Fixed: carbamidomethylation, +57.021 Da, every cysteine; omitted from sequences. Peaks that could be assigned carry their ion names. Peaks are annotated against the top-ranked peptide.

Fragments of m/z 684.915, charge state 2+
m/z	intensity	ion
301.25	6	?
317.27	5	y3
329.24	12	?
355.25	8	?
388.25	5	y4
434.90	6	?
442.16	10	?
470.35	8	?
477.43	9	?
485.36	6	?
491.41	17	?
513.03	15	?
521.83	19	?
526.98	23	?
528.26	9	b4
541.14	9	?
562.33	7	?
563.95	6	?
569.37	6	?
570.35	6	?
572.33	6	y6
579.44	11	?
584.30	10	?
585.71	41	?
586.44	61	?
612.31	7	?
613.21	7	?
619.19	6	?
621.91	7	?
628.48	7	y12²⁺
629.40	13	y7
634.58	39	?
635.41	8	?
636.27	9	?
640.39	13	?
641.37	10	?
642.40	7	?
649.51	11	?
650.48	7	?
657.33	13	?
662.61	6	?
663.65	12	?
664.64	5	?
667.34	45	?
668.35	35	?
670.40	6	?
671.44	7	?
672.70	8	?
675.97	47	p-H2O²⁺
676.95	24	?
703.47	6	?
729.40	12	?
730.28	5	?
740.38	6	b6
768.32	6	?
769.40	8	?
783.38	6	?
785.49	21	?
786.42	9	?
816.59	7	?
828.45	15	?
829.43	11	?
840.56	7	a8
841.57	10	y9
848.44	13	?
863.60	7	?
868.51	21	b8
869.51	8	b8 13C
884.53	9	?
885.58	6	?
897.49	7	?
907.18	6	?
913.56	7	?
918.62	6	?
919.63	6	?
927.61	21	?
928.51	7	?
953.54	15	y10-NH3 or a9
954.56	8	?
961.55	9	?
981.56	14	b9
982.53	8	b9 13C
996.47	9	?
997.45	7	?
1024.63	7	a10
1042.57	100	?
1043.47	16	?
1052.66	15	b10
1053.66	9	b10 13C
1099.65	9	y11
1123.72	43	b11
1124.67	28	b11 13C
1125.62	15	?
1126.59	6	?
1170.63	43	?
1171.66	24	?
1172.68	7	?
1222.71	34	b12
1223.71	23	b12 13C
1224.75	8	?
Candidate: LREELVGALAAVK
Posterior probability: 99%
Mods: none
Monoisotopic mass: 1367.8136 Da
Intensity explained: 25%
Protein match: Uncharacterized protein (CHLRE_02g117900v5, A0A2K3E3F4)
Organism: Chlamydomonas reinhardtii
Measured neutral mass: 1367.815 Da

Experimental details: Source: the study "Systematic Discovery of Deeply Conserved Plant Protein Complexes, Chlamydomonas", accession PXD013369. The sample was obtained from Chlamydomonas reinhardtii. Conditions of this sample: run type: fraction series; material: whole cells; fraction: 50. Digestion enzyme: trypsin. MS2 fragmentation method: CID. Fragment masses are of low resolution, good to about 0.5 m/z.